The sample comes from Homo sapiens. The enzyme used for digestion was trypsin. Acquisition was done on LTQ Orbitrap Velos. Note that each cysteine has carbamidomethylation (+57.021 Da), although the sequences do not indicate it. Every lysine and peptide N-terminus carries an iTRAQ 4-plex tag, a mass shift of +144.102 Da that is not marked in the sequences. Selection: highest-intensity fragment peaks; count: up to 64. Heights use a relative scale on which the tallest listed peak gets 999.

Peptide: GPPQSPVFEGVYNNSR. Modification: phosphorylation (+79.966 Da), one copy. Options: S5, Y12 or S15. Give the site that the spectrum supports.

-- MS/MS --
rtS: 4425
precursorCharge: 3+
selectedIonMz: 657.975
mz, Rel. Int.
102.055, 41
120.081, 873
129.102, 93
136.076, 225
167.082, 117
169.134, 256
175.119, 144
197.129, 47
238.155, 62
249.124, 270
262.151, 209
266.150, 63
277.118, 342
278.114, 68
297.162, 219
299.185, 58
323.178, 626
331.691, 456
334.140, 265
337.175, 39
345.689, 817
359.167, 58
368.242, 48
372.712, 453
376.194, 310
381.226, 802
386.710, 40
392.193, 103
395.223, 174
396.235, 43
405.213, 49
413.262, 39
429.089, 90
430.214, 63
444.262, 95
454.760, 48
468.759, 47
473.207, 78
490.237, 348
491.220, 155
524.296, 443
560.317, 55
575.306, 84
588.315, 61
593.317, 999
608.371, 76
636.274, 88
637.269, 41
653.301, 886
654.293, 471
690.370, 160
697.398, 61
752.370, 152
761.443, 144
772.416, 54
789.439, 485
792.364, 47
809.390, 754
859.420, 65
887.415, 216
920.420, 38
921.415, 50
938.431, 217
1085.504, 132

Judged by y5 at 653.301, y7 at 809.390 and y8 at 938.431, the fit is to S5 and not to Y12. Looking at y4 at 490.237, y5 at 653.301 and y7 at 809.390, the match is with S5, not with S15. Assigned site S5: GPPQS(ph)PVFEGVYNNSR.

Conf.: 99%
Ions assigned: imm(E) (102.055), imm(F) (120.081), imm(Y) (136.076), int(PV-CO) (169.134), y1 (175.119), int(PV) (197.129), int(FE-CO) (249.124), y2 (262.151), int(FE) (277.118), int(YN) (278.114), b2 (299.185), int(FEG) (334.140), y3-NH3 (359.167), a3 (368.242), y3 (376.194), b3 (396.235), y4-NH3 (473.207), y4 (490.237), int(VYNN) (491.220), b4 (524.296), b5-H3PO4 (593.317), y5-NH3 (636.274), y5-NH3 iso1 (637.269), y5 (653.301), y5 iso1 (654.293), b6-H3PO4 (690.370), y6 (752.370), b7-H3PO4 (789.439), y7-NH3 (792.364), y7 (809.390), a7 (859.420), b7 (887.415), y8-H2O (920.420), y8-NH3 (921.415), y8 (938.431), y9 (1085.504)